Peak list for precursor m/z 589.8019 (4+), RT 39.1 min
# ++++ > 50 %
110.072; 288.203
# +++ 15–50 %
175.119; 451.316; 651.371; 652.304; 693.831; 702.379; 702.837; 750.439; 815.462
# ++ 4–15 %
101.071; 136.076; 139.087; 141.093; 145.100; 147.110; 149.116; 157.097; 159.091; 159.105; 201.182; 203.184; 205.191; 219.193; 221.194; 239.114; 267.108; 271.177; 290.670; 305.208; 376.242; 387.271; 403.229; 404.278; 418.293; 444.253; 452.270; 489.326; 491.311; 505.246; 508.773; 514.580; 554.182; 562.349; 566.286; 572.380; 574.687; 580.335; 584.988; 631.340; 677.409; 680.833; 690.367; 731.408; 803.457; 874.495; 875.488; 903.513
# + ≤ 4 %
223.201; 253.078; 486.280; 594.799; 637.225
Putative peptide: [iTRAQ8plex]-FQAVHEDGDTHIALDDIR
Confidence: 0.99
Modifications: an iTRAQ 8-plex tag on the N-terminus | Molecular formula: C95[13C]7H158N29[15N]O34 | Monoisotopic mass: 2355.1762 Da | Precursor error: +1.0 ppm | Share of listed intensity explained: 60% | Cleavages seen: 15 of 17 | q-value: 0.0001 | Protein match: MAM and LDL-receptor class A domain-containing protein 1 (C7M84_003985, A0A3R7P772) | Organism: Penaeus vannamei | Neutral mass: 2355.178 Da | Order not fixed by the main ion series: F1-Q2, L14-D15
Fragment annotation:
immonium H	110.072
y2	288.203
y6	702.379
b9++	652.304
b3	651.371
y1	175.119
y7	815.462
b4	750.439
b10-H2O++	693.831
b10++	702.837
b2	580.335
y5	631.340
internal TH	239.114
b5++	444.253
y3	403.229
b11+++	514.580
y2-NH3	271.177
b7++	566.286
b6++	508.773
internal HE	267.108
immonium Q	101.071
b8++	594.799

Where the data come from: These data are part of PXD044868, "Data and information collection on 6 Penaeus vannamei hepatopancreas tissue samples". Sampled organism(s): Penaeus vannamei. Protease used: trypsin. The spectra were recorded on Q Exactive HF.